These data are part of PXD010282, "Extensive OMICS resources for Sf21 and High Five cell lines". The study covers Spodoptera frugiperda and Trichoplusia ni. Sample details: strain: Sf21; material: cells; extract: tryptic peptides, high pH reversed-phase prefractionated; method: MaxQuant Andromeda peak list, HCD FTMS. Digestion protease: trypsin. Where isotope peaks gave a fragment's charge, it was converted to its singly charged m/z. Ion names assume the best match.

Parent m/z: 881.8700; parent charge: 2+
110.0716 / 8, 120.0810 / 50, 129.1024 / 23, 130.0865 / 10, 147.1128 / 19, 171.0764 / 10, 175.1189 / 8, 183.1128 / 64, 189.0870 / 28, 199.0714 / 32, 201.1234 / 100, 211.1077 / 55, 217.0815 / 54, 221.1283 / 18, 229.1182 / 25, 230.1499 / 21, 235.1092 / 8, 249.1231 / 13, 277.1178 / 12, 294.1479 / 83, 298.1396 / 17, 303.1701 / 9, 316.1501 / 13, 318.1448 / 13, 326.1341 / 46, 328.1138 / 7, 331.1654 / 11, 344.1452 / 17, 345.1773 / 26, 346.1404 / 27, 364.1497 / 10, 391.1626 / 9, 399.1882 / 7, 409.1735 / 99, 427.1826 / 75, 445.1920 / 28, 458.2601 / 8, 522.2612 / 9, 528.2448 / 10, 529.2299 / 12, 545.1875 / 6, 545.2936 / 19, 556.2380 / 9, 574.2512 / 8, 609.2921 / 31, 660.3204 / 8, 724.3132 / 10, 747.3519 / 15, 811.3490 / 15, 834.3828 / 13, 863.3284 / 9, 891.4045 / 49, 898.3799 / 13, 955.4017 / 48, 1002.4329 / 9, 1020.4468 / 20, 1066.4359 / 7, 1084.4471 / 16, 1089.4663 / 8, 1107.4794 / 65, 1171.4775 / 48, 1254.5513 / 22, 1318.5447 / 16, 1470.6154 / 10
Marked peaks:
mz,ion
147.11,y1
294.15,y2
409.17,y3
522.26,y4
609.29,y5
724.31,y6
811.35,y7
898.38,y8
955.40,y9
1084.45,y10
1171.48,y11
1318.54,y12
229.12,b2
344.15,b3
445.19,b4
129.10,y1-H2O
130.09,y1-NH3
230.15,y2-CH4SO
277.12,y2-NH3
345.18,y3-CH4SO
391.16,y3-H2O
458.26,y4-CH4SO
545.29,y5-CH4SO
660.32,y6-CH4SO
747.35,y7-CH4SO
834.38,y8-CH4SO
891.40,y9-CH4SO
1020.45,y10-CH4SO
1066.44,y10-H2O
1107.48,y11-CH4SO
1254.55,y12-CH4SO
1470.62,y14-CH4SO
211.11,b2-H2O
326.13,b3-H2O
427.18,b4-H2O
574.25,b5-H2O
201.12,a2
316.15,a3
189.09,DT-CO internal
199.07,DT-H2O internal
217.08,DT internal
221.13,TF-CO internal
235.11,FS internal
249.12,TF internal
346.14,DTF-H2O internal
364.15,DTF internal
120.08,imm(F)
Possible peptides:
* EVDTFSEGSSDSIDM(+15.99)K - 0.99
Precursor mass error: +0.2 ppm | Explained intensity: 86% | Bonds covered: 14 of 15 | Neutral mass: 1761.725 Da